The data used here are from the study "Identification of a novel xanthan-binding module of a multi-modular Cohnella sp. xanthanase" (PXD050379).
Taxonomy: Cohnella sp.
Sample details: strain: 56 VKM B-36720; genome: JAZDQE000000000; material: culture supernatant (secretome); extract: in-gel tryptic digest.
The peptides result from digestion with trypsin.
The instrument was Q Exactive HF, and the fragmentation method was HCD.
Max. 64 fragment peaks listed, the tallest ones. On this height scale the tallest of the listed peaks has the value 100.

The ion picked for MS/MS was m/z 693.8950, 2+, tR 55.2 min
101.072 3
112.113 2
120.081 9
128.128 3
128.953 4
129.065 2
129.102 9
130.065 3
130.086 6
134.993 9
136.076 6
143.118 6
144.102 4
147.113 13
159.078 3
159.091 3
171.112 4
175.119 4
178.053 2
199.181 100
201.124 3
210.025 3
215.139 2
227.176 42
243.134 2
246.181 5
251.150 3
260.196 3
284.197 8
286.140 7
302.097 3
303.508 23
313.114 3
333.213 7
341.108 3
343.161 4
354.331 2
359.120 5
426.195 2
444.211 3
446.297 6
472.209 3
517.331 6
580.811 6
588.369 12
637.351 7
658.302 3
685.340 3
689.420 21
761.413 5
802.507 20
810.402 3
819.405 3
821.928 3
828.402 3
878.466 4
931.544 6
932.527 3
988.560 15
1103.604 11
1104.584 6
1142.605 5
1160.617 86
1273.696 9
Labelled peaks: y1 at 147.113, y2 at 246.181, y3 at 333.213, y4 at 446.297, y5 at 517.331, y6 at 588.369, y7 at 689.420, y8 at 802.507, y9 at 931.544, y10 at 988.560, y11 at 1103.604, y12 at 1160.617, y12(2+) at 580.811, y13 at 1273.696, y13(2+) at 637.351, b2 at 227.176, b3 at 284.197, y1-H2O at 129.102, y1-NH3 at 130.086, y12-H2O at 1142.605, a2 at 199.181, int LG-CO at 143.118, int LG at 171.112, int IS at 201.124, int LT at 215.139, int EL at 243.134, int LGN(deam) at 286.140, int N(deam)GE at 302.097, int LGN(deam)G at 343.161, int GN(deam)GE at 359.120
Proposed peptides:
1. ILGN(deam)GELTAAISVK - very strong
PTMs: deamidation on N4
Chemical formula: C61H107N15O21
Theoretical neutral mass: 1385.7766 Da
Error: -0.8 ppm
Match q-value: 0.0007
Neutral mass: 1385.775 Da
Order not fixed by the main ion series: none